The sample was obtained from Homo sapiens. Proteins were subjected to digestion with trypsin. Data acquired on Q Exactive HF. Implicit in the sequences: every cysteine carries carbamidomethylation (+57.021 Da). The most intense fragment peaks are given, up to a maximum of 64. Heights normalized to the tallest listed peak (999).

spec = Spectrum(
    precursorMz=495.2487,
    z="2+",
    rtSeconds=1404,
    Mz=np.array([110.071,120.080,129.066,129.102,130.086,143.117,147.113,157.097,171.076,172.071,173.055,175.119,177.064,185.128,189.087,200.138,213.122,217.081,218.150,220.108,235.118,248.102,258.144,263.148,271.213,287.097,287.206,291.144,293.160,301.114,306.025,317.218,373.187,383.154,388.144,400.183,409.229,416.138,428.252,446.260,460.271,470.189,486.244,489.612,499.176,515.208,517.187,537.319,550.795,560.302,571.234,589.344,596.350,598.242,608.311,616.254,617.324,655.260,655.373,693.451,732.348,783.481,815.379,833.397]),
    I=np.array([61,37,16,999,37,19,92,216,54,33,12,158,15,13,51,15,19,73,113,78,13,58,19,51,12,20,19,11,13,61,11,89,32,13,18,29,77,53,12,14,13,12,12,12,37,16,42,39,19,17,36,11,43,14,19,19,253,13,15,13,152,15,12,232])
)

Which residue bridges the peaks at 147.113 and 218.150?
Taking the difference yields 71.037, in agreement with alanine (A), residue mass 71.037.

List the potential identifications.
1) GVTDGNEVAK [0.99]

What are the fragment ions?
129.102,a2
130.086,y1-NH3
147.113,y1
157.097,b2
172.071,GN internal
173.055,DG internal
189.087,TD-CO internal
200.138,y2-H2O
217.081,TD internal
218.150,y2
258.144,b3
287.097,DGN internal
301.114,GNE internal
317.218,y3
388.144,TDGN internal
400.183,GNEV internal
416.138,DGNE internal
428.252,y4-H2O
446.260,y4
486.244,precursor-H2O^2
560.302,y5
617.324,y6
732.348,y7
833.397,y8

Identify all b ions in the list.
b2 and b3.

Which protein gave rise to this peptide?
Adenosine 5'-monophosphoramidase HINT2 (HINT2, Q9BX68), residues 33 to 42.